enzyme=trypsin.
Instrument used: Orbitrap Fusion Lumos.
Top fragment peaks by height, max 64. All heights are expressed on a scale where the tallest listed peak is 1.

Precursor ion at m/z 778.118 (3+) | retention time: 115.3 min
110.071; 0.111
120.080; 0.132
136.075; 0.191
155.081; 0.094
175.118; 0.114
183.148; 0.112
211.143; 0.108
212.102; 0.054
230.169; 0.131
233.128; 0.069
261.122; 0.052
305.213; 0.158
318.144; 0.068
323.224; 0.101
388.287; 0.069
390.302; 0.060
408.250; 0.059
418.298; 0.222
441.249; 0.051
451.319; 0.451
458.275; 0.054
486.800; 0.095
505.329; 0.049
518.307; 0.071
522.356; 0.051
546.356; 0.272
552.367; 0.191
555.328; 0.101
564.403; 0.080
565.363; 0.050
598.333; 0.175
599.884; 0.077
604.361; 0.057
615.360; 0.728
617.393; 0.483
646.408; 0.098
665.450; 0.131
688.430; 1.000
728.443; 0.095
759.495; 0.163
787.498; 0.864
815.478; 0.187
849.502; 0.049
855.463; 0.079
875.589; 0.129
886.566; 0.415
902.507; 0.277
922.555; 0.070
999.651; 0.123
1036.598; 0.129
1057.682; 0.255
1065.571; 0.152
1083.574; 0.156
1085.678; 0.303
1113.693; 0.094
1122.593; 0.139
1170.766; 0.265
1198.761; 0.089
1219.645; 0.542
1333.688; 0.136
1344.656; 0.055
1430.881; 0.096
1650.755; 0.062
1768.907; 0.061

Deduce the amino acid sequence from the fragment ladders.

Precursor m/z = 778.118, charge = 3+, neutral mass = 2331.332 Da.

y-ion ladder, read starting at the C-terminus, from H2O plus a proton (19.018):
y1 175.118: +156.100 = R
y? 518.307: +343.189 = a gap of unknown composition
y? 615.360: +97.053 = P
y? 728.443: +113.083 = L/I
y? 815.478: +87.035 = S
y? 902.507: +87.029 = S
y? 1065.571: +163.064 = Y
y? 1122.593: +57.022 = G
y? 1219.645: +97.052 = P
y? 1333.688: +114.043 = N
Spacing between the final y ion and MH+: 998.65 = a gap of unknown composition

b fragments, read from the N-terminus, starting with one proton (1.007):
b1 418.298: +417.291 = L/I with the terminal +304.21
b2 546.356: +128.058 = Q
b3 617.393: +71.037 = A
b4 688.430: +71.037 = A
b5 787.498: +99.068 = V
b6 886.566: +99.068 = V
b7 999.651: +113.085 = L/I
b8 1113.693: +114.042 = N

From these steps alone: (+304.21)-LQAAVVLNPGYSSLP[343.189]R. Leu and Ile weigh the same, so both are written L.

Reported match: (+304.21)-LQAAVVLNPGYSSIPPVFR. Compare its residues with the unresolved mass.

PVF accounts for the 343.189 gap (calc. 343.190).
The peptide's calculated mass is 2331.328 Da.

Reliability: very high
Assignments: y1 175.118; y4 518.307; y5 615.360; y6 728.443; y7 815.478; y8 902.507; y9 1065.571; y10 1122.593; y11 1219.645; y12 1333.688; b1 418.298; b2 546.356; b3 617.393; b4 688.430; b5 787.498; b6 886.566; b7 999.651; b8 1113.693; y5-NH3 598.333; a1 390.302; int PG 155.081; int IP-CO 183.148; int IP 211.143; int NP 212.102; int PGY 318.144; int PPVF 441.249; F immonium 120.080; Y immonium 136.075; cleaved tag 305.213